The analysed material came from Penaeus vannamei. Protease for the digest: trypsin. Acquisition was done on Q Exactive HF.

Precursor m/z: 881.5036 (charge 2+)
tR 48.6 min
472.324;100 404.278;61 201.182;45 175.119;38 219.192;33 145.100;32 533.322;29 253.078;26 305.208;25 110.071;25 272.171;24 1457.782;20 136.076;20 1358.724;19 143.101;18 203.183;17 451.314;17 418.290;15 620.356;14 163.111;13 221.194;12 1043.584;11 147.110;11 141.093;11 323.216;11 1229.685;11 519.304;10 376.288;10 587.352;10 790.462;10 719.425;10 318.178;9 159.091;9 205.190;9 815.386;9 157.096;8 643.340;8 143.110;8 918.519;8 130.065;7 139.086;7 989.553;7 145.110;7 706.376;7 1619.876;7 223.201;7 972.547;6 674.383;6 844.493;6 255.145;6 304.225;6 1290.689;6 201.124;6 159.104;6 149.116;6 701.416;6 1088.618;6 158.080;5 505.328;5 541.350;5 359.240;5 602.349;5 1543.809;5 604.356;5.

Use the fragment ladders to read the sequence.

Charge 2+ and m/z 881.5036 put the neutral mass of the precursor at 1760.993 Da.

For the y series, read from the C-terminus and start from water plus a proton (19.018):
y1 175.119: +156.101 = R
y3 359.240: +184.121 = maybe A + L/I; order not shown
y4 472.324: +113.084 = L/I
y5 587.352: +115.028 = maybe D
y6 674.383: +87.031 = S
y8 844.493: +170.110 = maybe A + V, or G + L/I; order not shown
y9 972.547: +128.054 = Q
y10 1043.584: +71.037 = A
y12 1229.685: +186.101 = maybe S + V; order not shown
y13 1358.724: +129.039 = E
Between the last y ion and the whole peptide (MH+): 403.28 = V with the terminal +304.21

b series | from N-terminus | start H+ (1.007):
b1 404.278: +403.271 = V with the terminal +304.21
b2 533.322: +129.044 = E
b3 620.356: +87.034 = S
b4 719.425: +99.069 = V
b5 790.462: +71.037 = A
b6 918.519: +128.057 = Q
b7 989.553: +71.034 = A
b8 1088.618: +99.065 = V
b10 1290.689: +202.071 = maybe A + M, or D + S; order not shown

What the steps support is (itraq8)-VESVAQAVS[gap 115.028]L[gap 184.121]R; they leave the rest open. Any L could be I.

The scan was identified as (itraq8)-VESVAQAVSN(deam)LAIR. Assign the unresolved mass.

115.028 = N(deam) (calculated 115.027)
184.121 = AI (calculated 184.121)
Whole peptide: calculated 1760.994 Da, measured 1760.993.

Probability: 0.99
Labelled peaks:
  175.119 y1
  359.240 y3
  472.324 y4
  587.352 y5
  674.383 y6
  844.493 y8
  972.547 y9
  1043.584 y10
  1229.685 y12
  1358.724 y13
  404.278 b1
  533.322 b2
  620.356 b3
  719.425 b4
  790.462 b5
  918.519 b6
  989.553 b7
  1088.618 b8
  1290.689 b10
  602.349 b3-H2O
  701.416 b4-H2O
  1457.782 b12-NH3
  376.288 a1
  505.328 a2